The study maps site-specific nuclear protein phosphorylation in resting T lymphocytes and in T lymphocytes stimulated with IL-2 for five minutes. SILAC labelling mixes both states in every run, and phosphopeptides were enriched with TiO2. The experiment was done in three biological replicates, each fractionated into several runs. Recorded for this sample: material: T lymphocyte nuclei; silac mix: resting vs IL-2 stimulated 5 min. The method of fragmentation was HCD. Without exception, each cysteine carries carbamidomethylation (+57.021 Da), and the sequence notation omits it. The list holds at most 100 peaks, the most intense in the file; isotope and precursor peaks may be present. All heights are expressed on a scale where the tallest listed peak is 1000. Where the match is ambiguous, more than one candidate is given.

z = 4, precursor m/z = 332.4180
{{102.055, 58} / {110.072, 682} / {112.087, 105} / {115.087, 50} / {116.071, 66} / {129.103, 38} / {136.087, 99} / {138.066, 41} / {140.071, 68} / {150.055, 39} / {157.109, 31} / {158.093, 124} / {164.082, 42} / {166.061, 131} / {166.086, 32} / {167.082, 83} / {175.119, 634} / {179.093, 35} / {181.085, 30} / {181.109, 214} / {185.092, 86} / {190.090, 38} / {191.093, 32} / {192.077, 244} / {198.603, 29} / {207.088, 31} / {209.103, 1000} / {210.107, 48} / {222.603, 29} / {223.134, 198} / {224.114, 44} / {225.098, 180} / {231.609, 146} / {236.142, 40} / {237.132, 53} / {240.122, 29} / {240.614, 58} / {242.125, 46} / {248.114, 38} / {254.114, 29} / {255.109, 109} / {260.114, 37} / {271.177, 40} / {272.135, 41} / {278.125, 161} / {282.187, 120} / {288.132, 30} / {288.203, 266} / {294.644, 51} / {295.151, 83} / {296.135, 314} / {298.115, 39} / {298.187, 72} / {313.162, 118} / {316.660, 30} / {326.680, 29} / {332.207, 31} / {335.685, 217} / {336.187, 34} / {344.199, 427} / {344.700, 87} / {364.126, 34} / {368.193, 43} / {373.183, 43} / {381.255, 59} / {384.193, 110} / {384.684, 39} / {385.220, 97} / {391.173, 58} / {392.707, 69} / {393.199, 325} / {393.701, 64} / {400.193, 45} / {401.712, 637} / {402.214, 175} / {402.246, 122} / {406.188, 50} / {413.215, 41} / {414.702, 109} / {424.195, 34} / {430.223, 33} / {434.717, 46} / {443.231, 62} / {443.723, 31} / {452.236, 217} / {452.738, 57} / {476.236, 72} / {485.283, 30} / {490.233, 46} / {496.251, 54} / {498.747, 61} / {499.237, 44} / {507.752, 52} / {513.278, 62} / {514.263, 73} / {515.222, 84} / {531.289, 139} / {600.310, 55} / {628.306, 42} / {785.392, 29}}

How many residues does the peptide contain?
Length: 11 residues.

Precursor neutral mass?
Applying (m/z − 1.00728) × 4 yields 1325.643 Da.

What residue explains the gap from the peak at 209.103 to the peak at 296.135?
Measured gap 87.032 versus residue mass 87.032: a match to serine (S).

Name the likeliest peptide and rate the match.
AHSQTDRENLR, probability 0.99

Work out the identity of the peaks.
- y(1), 175.119
- y(2), 288.203
- y(3), 402.246
- y(4), 531.289
- y(5)²⁺, 344.199
- y(6)²⁺, 401.712
- y(7)²⁺, 452.236
- y(10)²⁺, 628.306
- b(2), 209.103
- b(3), 296.135
- b(4), 424.195
- y(1)-H2O, 157.109
- y(1)-NH3, 158.093
- y(2)-NH3, 271.177
- y(3)-NH3, 385.220
- y(4)-H2O, 513.278
- y(4)-NH3, 514.263
- y(5)-NH3²⁺, 335.685
- y(6)-NH3, 785.392
- y(6)-H2O²⁺, 392.707
- y(6)-NH3²⁺, 393.199
- y(7)-H2O²⁺, 443.231
- y(7)-NH3²⁺, 443.723
- y(8)-NH3²⁺, 507.752
- b(3)-H2O, 278.125
- b(4)-H2O, 406.188
- a(2), 181.109
- internal HS-H2O, 207.088
- internal HS, 225.098
- internal DR, 272.135
- internal TDR, 373.183
- internal REN, 400.193
- internal DREN, 515.222
- imm. E, 102.055
- imm. H, 110.072
- imm. R-NH3, 112.087
- b(2) isotope, 210.107
- y(5)-NH3²⁺ isotope, 336.187
- y(5)²⁺ isotope, 344.700
- y(6)-NH3²⁺ isotope, 393.701
- y(6)²⁺ isotope, 402.214
- y(7)²⁺ isotope, 452.738

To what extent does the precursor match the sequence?
Calculated m/z: 332.4182; error: -0.5 ppm.

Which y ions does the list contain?
y1, y2, y3, y4, y5, y6, y7 and y10.

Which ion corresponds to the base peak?
The ion b(2) accounts for m/z 209.103: the first 2 residues (AH), charge 1+.